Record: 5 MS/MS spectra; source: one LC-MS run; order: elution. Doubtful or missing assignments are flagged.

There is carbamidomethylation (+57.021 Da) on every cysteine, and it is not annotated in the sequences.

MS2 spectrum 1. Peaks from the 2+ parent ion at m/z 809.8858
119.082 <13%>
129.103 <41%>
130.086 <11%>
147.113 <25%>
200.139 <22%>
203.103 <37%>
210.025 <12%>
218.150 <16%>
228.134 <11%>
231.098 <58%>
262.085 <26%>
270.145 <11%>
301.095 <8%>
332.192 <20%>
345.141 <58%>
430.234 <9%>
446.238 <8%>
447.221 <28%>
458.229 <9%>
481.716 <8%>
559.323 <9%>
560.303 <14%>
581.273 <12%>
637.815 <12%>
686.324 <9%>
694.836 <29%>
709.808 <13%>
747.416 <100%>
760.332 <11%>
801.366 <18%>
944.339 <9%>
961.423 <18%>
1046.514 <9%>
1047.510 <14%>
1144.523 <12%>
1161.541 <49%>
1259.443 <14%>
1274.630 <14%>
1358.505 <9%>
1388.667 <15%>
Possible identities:
1) TENLNDDEKLN(+0.98)NAK, probability 80%
2) TENLNDDEKLNN(+0.98)AK, probability 10%
3) TENLN(+0.98)DDEKLNNAK, probability 5%
Matched peaks, taking the likeliest candidate: 129.103 is y1-H2O | 130.086 is y1-NH3 | 147.113 is y1 | 200.139 is y2-H2O | 203.103 is a2 | 218.150 is y2 | 228.134 is internal-NL | 231.098 is b2 | 332.192 is y3 | 345.141 is b3 | 447.221 is y4 | 458.229 is b4 | 560.303 is y5 | 581.273 is y10 2+ | 637.815 is y11 2+ | 686.324 is y12-NH3 2+ | 694.836 is y12 2+ | 801.366 is p-NH3 2+ | 1144.523 is y10-NH3 | 1161.541 is y10 | 1274.630 is y11 | 1388.667 is y12

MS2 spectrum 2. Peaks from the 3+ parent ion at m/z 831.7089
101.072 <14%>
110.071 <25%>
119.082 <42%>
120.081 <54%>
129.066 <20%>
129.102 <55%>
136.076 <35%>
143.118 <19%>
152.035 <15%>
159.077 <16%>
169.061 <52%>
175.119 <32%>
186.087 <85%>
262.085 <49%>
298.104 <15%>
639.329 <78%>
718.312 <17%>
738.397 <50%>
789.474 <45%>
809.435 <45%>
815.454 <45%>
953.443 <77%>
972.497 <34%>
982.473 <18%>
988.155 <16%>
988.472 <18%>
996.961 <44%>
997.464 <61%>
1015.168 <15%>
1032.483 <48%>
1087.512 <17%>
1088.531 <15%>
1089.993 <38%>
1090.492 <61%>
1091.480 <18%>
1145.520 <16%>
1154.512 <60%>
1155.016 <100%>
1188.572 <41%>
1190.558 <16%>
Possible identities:
1) GQEDASPDRFSN(+0.98)TDYAVGYMLR, probability 99%
Matched peaks: 101.072 is imm Q | 120.081 is imm F | 136.076 is imm Y | 159.077 is internal-AS | 169.061 is b2-NH3 | 175.119 is y1 | 186.087 is b2 | 298.104 is b3-NH3 | 639.329 is y5 | 718.312 is internal-PDRFSN(+0.98) | 738.397 is y6 | 809.435 is y7 | 953.443 is y16 2+ | 972.497 is y8 | 996.961 is y17 2+ | 997.464 is y17 2+ iso1 | 1032.483 is y18 2+ | 1089.993 is y19 2+ | 1090.492 is y19 2+ iso1 | 1154.512 is y20 2+ | 1155.016 is y20 2+ iso1 | 1188.572 is y10

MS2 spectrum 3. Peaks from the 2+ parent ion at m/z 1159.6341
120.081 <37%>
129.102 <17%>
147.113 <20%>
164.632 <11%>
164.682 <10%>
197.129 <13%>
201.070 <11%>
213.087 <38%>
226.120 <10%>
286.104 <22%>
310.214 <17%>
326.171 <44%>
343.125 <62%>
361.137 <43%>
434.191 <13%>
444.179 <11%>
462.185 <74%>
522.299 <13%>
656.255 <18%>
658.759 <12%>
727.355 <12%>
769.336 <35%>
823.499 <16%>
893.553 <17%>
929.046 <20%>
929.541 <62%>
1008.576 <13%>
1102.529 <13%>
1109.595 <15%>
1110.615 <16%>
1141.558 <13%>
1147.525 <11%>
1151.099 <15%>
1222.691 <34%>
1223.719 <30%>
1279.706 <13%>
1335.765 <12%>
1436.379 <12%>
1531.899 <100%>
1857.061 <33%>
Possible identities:
1) (+42.01)-SSSGTPDLPVLLTDLKIQYTK, probability 90%
Matched peaks: 129.102 is y1-H2O | 147.113 is y1 | 197.129 is internal-PV | 213.087 is internal-PD | 286.104 is b3-H2O | 310.214 is internal-LPV | 326.171 is internal-PDL | 343.125 is b4-H2O | 361.137 is b4 | 434.191 is a5 | 444.179 is b5-H2O | 462.185 is b5 | 656.255 is b7-H2O | 769.336 is b8-H2O | 893.553 is y7 | 929.046 is y16 2+ | 1008.576 is y8 | 1151.099 is p-NH3 2+ | 1222.691 is y10 | 1335.765 is y11 | 1531.899 is y13 | 1857.061 is y16

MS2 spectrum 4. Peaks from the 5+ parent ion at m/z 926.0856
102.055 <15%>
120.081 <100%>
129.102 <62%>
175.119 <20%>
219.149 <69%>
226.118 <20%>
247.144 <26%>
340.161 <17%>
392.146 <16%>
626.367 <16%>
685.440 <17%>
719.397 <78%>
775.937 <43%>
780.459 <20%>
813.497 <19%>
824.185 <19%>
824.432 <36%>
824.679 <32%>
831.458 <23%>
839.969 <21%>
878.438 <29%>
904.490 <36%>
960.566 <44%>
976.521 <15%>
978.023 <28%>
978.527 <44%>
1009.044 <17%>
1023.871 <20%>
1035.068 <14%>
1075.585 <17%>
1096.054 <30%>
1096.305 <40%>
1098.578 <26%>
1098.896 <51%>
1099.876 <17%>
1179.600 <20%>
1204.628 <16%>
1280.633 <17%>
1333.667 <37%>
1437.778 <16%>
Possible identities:
1) VFDEFKPLVEEPQNLIKQNCELFEQLGEYKFQNALLVR isolated at M+1, probability 70%
2) VFDEFKPLVEEPQN(+0.98)LIKQNCELFEQLGEYKFQNALLVR, probability 5%
3) VFDEFKPLVEEPQNLIKQN(+0.98)CELFEQLGEYKFQNALLVR, probability 5%
4) something else, probability 20%
Matched peaks, taking the likeliest candidate: 102.055 is imm E | 120.081 is imm F | 175.119 is y1 | 219.149 is a2 | 226.118 is internal-PQ | 247.144 is b2 | 340.161 is internal-PQN | 392.146 is internal-FDE | 626.367 is y10 2+ | 685.440 is y6 | 719.397 is y12 2+ | 775.937 is y13 2+ | 813.497 is y7 | 831.458 is y14-NH3 2+ | 839.969 is y14 2+ | 904.490 is y15 2+ | 960.566 is y8 | 976.521 is b8 | 978.023 is y16 2+ | 978.527 is y16 2+ iso1 | 1075.585 is b9 | 1204.628 is b10 | 1333.667 is b11 | 1437.778 is y12

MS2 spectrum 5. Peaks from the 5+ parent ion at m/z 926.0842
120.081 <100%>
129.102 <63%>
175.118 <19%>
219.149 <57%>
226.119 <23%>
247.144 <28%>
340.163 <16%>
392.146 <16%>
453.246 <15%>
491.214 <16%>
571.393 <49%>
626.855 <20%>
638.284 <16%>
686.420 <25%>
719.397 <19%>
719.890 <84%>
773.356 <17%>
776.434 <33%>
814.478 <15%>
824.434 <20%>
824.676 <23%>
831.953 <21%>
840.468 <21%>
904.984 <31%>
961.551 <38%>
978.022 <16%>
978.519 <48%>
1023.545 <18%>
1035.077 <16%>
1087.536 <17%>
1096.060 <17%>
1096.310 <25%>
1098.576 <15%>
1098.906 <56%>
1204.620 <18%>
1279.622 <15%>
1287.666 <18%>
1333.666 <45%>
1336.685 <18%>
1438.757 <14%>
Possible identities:
1) VFDEFKPLVEEPQNLIKQNCELFEQLGEYKFQN(+0.98)ALLVR, probability 98%
Matched peaks: 120.081 is imm F | 175.118 is y1 | 219.149 is a2 | 226.119 is internal-PQ | 247.144 is b2 | 340.163 is internal-PQN | 392.146 is internal-FDE | 453.246 is internal-PQNL | 491.214 is b4 | 571.393 is y5 | 626.855 is y10 2+ | 638.284 is b5 | 686.420 is y6 | 719.890 is y12 2+ | 776.434 is y13 2+ | 814.478 is y7 | 831.953 is y14-NH3 2+ | 840.468 is y14 2+ | 904.984 is y15 2+ | 961.551 is y8 | 978.519 is y16 2+ | 1023.545 is y25 3+ | 1035.077 is y17 2+ | 1098.576 is y27 3+ | 1204.620 is b10 | 1279.622 is b21 2+ | 1287.666 is y32 3+ | 1333.666 is b11 | 1438.757 is y12

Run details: The sample was obtained from Homo sapiens. Macrophage culture supernatants separated by size-exclusion centrifugation: 100 kDa retentate (extracellular vesicles) and 10 kDa-concentrated flow-through (rest-secretome); proteins digested and analysed by LC-MS/MS on a Q Exactive. Sample conditions: material: macrophage secretome; strain: primary macrophages; method: LC-MS/MS, Q Exactive. The protease here was trypsin. How were the ions fragmented? By HCD.